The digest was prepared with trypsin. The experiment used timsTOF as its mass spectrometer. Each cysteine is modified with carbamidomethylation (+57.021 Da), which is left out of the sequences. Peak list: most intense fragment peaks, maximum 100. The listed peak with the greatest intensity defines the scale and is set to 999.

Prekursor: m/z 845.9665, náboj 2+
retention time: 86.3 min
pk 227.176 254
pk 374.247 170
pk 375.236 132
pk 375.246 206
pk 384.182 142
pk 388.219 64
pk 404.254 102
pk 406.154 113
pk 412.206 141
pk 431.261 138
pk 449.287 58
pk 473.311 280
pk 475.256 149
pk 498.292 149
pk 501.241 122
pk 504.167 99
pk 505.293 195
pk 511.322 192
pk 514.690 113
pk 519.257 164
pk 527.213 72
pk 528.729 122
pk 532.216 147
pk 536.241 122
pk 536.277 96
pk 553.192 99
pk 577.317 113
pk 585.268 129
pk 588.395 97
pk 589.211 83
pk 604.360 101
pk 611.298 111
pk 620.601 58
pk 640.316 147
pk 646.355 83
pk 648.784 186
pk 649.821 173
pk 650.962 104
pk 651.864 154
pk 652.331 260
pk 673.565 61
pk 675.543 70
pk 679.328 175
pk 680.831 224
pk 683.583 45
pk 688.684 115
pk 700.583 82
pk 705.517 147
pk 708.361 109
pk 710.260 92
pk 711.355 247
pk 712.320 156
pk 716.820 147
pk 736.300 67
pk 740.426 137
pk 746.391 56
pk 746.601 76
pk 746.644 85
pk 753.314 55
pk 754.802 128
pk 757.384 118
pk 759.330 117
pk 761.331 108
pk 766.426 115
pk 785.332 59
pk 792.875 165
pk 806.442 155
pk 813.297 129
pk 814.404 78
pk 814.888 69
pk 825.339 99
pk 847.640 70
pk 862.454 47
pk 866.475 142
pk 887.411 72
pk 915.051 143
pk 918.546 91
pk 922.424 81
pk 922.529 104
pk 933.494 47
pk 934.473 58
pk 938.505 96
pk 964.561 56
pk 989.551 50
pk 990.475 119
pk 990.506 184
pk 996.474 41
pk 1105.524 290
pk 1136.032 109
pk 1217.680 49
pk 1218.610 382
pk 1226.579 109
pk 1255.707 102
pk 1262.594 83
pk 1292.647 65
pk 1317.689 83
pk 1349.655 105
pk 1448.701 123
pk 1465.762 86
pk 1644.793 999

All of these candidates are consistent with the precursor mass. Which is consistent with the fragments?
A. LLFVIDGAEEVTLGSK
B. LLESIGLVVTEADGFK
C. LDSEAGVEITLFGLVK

A, that is, LLFVIDGAEEVTLGSK.

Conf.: 99%
What each peak is:
227.176  b2
374.247  b3
404.254  y4
473.311  b4
505.293  y5
604.360  y6
740.426  b7-H2O
862.454  y8
933.494  y9
990.506  y10
1105.524  y11
1218.610  y12
1317.689  y13